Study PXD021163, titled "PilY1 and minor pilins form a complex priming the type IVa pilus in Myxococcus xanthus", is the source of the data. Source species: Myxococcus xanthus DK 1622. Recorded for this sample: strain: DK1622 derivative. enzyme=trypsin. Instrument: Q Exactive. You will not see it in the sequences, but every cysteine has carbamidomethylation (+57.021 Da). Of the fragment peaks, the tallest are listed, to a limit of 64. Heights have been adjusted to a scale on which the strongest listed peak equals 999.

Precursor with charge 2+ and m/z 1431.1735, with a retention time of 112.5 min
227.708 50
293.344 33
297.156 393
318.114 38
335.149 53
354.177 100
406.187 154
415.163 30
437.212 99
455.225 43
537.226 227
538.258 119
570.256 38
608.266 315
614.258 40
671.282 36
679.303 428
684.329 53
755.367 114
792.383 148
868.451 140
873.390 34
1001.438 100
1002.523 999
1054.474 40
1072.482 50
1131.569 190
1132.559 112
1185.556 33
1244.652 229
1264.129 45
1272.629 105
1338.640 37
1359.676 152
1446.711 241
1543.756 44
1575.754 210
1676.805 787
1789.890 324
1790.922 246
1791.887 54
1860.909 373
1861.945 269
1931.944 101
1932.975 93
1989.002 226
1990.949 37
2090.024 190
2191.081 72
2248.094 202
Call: DAMPAQGTTGAAITESDLEPLLAAMACR
ID confidence: 99%
PTMs: only the fixed ones
Monoisotopic mass: 2860.3405 Da
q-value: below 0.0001
Measured neutral mass: 2860.332 Da
Peak assignments:
335.149 y(2)
406.187 y(3)
537.226 y(4)
608.266 y(5)
679.303 y(6)
792.383 y(7)
1002.523 y(9)
1131.569 y(10)
1244.652 y(11)
1359.676 y(12)
1446.711 y(13)
1575.754 y(14)
1676.805 y(15)
1789.890 y(16)
1860.909 y(17)
1931.944 y(18)
1989.002 y(19)
2090.024 y(20)
2191.081 y(21)
2248.094 y(22)
1272.629 y(25) 2+
318.114 b(3)
415.163 b(4)
614.258 b(6)
671.282 b(7)
873.390 b(9)
1001.438 b(11)
1072.482 b(12)
1185.556 b(13)
1264.129 y(25)-NH3 2+
1054.474 b(12)-H2O
297.156 internal PAQ
354.177 internal PAQG
455.225 internal PAQGT